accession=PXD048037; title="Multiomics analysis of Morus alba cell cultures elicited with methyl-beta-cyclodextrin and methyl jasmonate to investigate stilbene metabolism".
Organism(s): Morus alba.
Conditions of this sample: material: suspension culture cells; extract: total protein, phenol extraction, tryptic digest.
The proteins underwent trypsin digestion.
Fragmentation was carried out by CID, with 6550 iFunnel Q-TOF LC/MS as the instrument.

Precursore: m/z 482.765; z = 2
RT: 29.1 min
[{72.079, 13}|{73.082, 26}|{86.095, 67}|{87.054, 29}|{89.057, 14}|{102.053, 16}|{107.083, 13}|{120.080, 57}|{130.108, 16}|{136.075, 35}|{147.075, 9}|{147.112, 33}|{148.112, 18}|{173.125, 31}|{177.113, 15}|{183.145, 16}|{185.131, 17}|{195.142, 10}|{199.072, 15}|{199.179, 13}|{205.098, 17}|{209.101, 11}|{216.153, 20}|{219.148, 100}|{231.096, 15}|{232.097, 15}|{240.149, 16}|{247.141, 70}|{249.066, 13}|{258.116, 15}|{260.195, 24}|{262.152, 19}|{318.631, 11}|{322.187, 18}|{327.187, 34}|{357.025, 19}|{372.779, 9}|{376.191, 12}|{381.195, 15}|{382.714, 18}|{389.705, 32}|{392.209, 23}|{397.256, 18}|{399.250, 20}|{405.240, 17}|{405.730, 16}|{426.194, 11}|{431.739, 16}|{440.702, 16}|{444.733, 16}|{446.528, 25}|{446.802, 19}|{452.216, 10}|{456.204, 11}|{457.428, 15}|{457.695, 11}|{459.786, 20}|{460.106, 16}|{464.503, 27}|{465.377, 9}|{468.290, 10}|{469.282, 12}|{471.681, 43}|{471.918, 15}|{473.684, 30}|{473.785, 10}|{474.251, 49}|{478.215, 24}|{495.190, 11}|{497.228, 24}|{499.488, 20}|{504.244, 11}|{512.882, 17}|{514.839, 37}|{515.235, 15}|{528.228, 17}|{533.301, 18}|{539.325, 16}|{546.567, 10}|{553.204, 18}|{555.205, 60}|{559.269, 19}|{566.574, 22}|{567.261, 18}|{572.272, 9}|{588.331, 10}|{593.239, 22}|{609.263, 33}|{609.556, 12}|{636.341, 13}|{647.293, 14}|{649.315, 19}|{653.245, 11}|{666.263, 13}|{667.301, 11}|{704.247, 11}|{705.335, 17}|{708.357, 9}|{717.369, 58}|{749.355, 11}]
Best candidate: (-17.03)-QSLNAAHIK
Est. probability: 99%
Modified residues: cyclisation to pyroglutamate on the N-terminus
Chemical formula: C42H69N13O13
Intensity explained: 17%
Source protein: Protein ABCI7 (L484_023299, W9RZ07)
Residues: 278-286
Order not fixed by the main ion series: Q1-S2
Annotation:
86.10  L/I immonium
474.25  precursor-NH3++
327.19  y6++
147.11  y1
87.05  N immonium
260.20  y2
497.23  b5
397.26  y3
705.34  b7
539.33  y5
199.07  b2
636.34  y6-NH3
426.19  b4
468.29  y4